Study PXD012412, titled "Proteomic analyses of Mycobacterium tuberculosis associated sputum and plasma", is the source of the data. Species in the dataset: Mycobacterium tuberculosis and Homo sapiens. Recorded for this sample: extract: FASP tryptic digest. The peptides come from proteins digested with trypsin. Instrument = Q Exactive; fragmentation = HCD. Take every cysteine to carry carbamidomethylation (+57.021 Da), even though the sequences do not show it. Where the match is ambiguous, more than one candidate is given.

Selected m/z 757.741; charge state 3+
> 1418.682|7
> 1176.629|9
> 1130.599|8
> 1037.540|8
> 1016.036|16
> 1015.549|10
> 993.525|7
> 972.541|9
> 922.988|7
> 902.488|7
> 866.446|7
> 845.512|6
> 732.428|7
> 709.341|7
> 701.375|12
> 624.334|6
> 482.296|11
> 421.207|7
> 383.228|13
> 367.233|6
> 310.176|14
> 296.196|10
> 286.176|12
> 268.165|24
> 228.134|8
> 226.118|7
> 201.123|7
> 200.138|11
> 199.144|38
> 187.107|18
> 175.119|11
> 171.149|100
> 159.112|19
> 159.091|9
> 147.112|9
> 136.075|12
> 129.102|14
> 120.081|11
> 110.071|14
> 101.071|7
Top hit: unknown